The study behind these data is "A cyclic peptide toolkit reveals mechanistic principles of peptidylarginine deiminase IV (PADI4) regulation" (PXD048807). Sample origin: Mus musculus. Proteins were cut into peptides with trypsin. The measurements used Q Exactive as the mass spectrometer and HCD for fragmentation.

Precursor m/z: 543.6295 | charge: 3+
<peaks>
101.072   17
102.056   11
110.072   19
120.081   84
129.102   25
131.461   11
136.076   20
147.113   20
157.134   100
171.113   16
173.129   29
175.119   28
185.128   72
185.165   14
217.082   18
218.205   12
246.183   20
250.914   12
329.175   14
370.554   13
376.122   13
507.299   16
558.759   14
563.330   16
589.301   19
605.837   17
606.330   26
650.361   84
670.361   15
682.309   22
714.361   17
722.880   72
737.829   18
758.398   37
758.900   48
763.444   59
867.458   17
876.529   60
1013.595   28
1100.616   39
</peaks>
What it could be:
* IASEQSHLISQLFR (prob. 0.99)
Chemical formula: C72H117N21O22 | Theoretical neutral mass: 1627.8682 Da | Error: -0.9 ppm | Share of listed intensity explained: 76% | Bond coverage: 9 of 13 | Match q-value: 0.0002 | Taxon: Mus musculus | Measured neutral mass: 1627.867 Da | Residues the ladder does not order: S3-Q5, Q11-F13
Fragment matches:
175.119: y1
563.330: y4
650.361: y5
763.444: y6
876.529: y7
1013.595: y8
507.299: y8^2
1100.616: y9
722.880: y12^2
758.398: y13^2
185.128: b2
605.837: y10-H2O^2
606.330: y10-NH3^2
670.361: y11-H2O^2
714.361: y12-NH3^2
589.301: b11-NH3^2
157.134: a2
217.082: internal-SE
101.072: immonium Q
102.056: immonium E
110.072: immonium H
120.081: immonium F
758.900: y13^2 iso1